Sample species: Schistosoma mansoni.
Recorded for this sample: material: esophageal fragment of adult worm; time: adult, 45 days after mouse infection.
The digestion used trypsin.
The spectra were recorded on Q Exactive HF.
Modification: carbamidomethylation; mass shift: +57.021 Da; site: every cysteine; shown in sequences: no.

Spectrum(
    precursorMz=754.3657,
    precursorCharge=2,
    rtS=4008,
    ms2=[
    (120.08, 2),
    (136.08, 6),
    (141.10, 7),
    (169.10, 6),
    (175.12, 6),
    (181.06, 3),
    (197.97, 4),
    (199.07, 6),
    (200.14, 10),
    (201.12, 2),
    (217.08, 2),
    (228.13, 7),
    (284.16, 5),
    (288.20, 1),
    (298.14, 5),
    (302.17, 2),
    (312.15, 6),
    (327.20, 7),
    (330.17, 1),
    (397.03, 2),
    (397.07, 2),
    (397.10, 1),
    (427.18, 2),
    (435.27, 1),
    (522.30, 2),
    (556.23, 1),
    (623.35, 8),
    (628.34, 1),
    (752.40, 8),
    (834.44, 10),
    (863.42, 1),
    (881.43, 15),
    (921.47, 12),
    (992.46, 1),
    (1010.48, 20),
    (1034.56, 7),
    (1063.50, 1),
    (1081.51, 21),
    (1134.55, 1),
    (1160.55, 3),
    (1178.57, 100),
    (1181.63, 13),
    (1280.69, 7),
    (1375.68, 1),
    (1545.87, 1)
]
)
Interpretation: [Acetyl]-SSLPAEEETSFLR (confident)
Modifications: acetylation on the N-terminus
Share of listed intensity explained: 70%
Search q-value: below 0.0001
Precursor neutral mass: 1506.717 Da
Order not fixed by the main ion series: S1-S2
Annotation: 120.08 is immonium F; 141.10 is PA-CO internal; 169.10 is PA internal; 175.12 is y1; 199.07 is b2-H2O; 201.12 is SL internal; 217.08 is b2; 288.20 is y2; 298.14 is PAE internal; 302.17 is a3; 312.15 is b3-H2O; 330.17 is b3; 427.18 is PAEE internal; 435.27 is y3; 522.30 is y4; 556.23 is PAEEE internal; 623.35 is y5; 752.40 is y6; 863.42 is y7-H2O; 881.43 is y7; 992.46 is y8-H2O; 1010.48 is y8; 1063.50 is y9-H2O; 1081.51 is y9; 1160.55 is y10-H2O; 1178.57 is y10
Further peaks fit a co-eluting peptide: NIVFLSPASQYLR (2+), giving 228.13 is b2; 327.20 is b3; 834.44 is y7; 921.47 is y8; 1034.56 is y9; 1181.63 is y10; 1280.69 is y11